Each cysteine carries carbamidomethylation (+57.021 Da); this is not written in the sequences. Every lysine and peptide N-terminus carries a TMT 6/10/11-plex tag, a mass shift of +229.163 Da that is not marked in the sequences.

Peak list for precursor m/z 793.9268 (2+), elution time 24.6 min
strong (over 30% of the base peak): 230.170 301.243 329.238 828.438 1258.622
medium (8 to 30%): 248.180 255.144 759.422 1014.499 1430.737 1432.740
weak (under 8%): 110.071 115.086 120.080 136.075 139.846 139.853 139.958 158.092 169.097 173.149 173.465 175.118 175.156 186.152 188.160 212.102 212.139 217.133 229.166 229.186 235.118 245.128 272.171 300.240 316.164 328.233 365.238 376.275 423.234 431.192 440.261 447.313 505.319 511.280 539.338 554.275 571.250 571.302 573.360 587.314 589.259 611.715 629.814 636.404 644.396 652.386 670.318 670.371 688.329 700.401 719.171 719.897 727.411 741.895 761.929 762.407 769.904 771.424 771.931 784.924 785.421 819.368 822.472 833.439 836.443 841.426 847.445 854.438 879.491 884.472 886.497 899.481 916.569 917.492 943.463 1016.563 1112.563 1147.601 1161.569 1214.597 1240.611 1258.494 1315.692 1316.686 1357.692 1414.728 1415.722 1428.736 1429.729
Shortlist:
#1 VPFADGTVMPAPR - secure
Molecular formula: C69[13C]4H116N17[15N]O19S; Calculated mass: 1585.8489 Da; Mass error: -6.2 ppm; Bonds covered: 11 of 12; Species: Chaetomium thermophilum
Matched peaks: imm(F) 120.080 | y1-NH3 158.092 | internal PA 169.097 | y1 175.118 | internal PF-CO 217.133 | tag ion 230.170 | internal PF 245.128 | y2-NH3 255.144 | y2 272.171 | a1 301.243 | internal PFA 316.164 | b1 329.238 | y4-NH3 423.234 | internal PFAD 431.192 | y4 440.261 | y5-NH3 554.275 | y5 571.302 | b3 573.360 | internal PFADGT 589.259 | y12++ 629.814 | b4 644.396 | y6 670.371 | b5 759.422 | y7 771.424 | p-H2O++ 784.924 | p-NH3++ 785.421 | y8 828.438 | b7-H2O 899.481 | b7 917.492 | y9 943.463 | y10 1014.499 | b8 1016.563 | b9 1147.601 | y11 1161.569 | y12-H2O 1240.611 | y12 1258.622 | b11 1315.692 | b11 13C 1316.686

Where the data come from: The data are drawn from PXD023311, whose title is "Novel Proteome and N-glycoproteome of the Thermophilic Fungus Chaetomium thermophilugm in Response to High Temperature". Sample: Thermochaetoides thermophila. Experimental condition: strain: CGMCC 3.17990; material: mycelium; medium: CCM medium; time: 3 days growth; temperature: 30, 50 and 55 °C mixed in one TMT set; fraction: 17. Digestion enzyme: trypsin. Mass spectrometer: Q Exactive Plus. Fragmentation method: HCD.